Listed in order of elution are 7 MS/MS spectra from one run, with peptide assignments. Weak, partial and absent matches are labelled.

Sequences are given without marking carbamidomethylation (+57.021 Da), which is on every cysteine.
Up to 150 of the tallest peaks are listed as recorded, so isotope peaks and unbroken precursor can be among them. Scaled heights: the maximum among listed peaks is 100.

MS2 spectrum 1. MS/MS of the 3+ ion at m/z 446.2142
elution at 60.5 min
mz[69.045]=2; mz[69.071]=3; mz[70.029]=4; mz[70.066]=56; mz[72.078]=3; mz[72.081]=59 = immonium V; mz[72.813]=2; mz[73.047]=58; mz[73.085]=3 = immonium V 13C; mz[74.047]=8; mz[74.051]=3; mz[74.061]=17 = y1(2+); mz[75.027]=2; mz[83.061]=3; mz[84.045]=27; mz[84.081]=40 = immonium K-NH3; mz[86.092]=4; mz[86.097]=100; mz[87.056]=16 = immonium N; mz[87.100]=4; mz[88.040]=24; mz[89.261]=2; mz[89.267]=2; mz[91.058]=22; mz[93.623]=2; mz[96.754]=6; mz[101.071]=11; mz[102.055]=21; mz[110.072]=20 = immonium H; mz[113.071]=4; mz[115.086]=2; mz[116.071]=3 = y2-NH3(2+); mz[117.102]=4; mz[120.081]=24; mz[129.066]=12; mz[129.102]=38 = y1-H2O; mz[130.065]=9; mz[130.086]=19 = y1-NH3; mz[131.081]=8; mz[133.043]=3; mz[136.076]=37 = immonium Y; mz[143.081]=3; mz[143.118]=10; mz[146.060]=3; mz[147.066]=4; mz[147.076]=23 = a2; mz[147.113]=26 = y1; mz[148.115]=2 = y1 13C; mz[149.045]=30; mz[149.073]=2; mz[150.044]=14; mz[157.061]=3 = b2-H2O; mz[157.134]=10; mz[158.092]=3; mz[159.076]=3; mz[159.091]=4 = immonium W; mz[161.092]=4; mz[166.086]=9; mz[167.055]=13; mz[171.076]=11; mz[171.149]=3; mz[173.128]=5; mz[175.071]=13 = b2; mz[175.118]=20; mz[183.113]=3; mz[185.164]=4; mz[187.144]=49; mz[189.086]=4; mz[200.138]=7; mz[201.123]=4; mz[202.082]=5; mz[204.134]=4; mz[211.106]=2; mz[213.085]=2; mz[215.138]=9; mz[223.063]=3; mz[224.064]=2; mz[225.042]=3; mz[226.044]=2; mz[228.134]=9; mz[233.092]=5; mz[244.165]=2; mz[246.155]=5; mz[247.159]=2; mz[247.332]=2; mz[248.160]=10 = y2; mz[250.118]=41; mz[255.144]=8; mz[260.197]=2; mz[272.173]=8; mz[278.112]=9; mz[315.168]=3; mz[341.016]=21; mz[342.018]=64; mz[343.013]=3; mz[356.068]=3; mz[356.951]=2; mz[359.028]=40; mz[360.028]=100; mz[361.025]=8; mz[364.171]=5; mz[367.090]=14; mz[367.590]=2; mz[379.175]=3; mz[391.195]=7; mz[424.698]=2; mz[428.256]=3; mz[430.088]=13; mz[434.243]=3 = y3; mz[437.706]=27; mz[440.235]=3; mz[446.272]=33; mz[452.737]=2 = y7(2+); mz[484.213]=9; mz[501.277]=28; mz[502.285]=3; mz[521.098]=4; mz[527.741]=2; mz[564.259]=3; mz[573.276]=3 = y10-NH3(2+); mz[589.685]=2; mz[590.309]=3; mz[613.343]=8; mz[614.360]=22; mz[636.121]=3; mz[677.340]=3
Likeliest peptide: SSNSGHYVAWTK
Match probability: 0.90
Calculated monoisotopic mass: 1335.6208 Da
Mass error: +0.0 ppm
Order taken from the database: N3-G5, H6-A9

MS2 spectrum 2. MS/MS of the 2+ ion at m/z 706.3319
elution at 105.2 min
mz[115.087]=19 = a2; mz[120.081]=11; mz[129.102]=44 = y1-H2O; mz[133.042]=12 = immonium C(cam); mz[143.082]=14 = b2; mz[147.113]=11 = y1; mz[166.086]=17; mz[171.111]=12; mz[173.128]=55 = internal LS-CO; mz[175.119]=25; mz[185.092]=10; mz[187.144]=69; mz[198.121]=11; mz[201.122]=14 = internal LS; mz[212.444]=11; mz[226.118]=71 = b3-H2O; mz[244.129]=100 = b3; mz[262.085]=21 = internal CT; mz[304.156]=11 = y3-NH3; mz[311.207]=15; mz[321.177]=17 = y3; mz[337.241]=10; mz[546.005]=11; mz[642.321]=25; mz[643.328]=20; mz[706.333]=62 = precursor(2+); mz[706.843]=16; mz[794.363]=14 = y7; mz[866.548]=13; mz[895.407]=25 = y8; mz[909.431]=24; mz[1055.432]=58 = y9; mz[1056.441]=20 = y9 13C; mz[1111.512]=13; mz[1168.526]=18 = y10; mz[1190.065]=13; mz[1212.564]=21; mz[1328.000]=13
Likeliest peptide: AATLCTACELSSK
Match probability: 0.99
Calculated monoisotopic mass: 1410.6483 Da
Mass error: +0.7 ppm
Order taken from the database: A7-L10

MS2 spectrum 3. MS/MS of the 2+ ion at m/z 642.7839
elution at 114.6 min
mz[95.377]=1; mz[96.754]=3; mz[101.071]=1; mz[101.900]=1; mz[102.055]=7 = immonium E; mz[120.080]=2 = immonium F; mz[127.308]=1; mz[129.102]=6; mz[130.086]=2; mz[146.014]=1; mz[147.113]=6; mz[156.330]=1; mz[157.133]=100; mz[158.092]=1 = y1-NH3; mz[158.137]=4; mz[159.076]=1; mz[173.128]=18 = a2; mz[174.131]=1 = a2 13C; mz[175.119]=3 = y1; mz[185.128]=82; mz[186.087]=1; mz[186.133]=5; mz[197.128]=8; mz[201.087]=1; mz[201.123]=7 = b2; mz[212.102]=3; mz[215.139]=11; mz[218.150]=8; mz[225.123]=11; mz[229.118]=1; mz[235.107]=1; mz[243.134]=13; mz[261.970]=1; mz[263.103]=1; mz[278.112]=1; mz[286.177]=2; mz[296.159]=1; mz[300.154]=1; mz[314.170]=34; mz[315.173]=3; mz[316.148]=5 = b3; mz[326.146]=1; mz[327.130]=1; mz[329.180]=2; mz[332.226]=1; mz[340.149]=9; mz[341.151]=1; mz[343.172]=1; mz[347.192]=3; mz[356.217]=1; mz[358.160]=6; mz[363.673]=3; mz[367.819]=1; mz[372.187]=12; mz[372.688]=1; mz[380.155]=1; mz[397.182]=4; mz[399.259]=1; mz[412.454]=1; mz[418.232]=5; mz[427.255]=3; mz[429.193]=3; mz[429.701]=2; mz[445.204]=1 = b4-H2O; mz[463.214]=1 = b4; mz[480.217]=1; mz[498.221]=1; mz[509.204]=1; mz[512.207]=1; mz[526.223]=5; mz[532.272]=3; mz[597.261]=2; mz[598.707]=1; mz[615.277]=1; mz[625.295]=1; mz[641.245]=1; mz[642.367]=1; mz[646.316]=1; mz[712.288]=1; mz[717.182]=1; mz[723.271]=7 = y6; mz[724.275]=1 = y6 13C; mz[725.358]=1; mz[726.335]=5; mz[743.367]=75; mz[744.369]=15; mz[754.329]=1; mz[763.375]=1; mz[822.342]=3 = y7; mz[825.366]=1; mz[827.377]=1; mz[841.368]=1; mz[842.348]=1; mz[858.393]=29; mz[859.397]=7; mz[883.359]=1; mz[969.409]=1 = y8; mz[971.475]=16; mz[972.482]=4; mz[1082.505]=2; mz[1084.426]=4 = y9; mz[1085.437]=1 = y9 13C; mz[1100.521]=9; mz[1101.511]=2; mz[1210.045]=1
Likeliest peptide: TVDFVSCGEDR
Match probability: 0.90
Calculated monoisotopic mass: 1283.5452 Da
Mass error: +6.2 ppm
Order taken from the database: T1-V2, S6-D10

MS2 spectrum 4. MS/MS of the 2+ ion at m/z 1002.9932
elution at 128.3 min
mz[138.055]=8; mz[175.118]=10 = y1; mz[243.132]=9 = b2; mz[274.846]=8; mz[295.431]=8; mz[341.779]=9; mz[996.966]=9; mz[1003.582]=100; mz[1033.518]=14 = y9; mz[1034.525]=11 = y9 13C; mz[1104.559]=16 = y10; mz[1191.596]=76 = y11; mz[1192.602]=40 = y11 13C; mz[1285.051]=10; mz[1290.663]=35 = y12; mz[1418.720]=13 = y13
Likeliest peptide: IEENTQVSATTETLQGQR
Match probability: 0.90
Calculated monoisotopic mass: 2003.9760 Da
Mass error: -2.1 ppm
Order taken from the database: I1-E2, E3-T5, T10-Q17

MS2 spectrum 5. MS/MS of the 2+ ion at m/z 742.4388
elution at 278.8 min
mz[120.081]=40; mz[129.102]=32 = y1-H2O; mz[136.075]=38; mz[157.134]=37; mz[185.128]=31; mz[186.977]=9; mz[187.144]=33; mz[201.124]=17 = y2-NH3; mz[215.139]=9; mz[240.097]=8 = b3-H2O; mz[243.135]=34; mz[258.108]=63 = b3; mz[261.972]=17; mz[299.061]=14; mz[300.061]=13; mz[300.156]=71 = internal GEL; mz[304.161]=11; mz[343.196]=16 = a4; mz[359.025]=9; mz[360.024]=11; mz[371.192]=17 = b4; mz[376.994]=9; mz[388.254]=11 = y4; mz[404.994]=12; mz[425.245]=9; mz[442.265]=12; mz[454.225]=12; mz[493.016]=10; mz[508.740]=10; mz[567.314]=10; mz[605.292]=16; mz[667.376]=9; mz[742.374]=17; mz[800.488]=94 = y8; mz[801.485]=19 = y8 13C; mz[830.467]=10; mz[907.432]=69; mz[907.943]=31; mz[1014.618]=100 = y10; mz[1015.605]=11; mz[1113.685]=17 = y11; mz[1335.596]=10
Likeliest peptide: AGELVTLPTITGIAK
Match probability: 0.90
Calculated monoisotopic mass: 1482.8657 Da
Mass error: -1.8 ppm
Order taken from the database: A1-E3, T6-L7, P8-T11, G12-K15

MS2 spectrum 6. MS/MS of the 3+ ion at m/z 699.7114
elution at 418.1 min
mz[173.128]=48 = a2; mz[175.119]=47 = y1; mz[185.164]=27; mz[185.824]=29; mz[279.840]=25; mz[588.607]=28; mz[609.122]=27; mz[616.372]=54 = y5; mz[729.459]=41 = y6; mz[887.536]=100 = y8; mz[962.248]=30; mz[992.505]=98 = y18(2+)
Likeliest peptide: ISDTDTLHDVISALQSILR
Match probability: 0.90
Calculated monoisotopic mass: 2096.1113 Da
Mass error: +0.5 ppm
Order taken from the database: S2-I11, S12-A13, Q15-L18

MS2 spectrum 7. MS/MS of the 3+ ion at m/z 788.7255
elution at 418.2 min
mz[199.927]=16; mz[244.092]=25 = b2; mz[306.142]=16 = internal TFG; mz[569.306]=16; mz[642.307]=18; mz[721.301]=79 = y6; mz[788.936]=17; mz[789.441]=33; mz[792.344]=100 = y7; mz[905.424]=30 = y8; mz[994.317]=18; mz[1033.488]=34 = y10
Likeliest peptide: DQSILNIALDTFGAIASCNQGR
Match probability: 0.60

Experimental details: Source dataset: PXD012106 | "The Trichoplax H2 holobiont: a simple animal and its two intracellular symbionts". The sample was sourced from Trichoplax sp. H2. Sample details: material: whole animals. Digested with trypsin. Fragmentation: HCD; instrument: Q Exactive.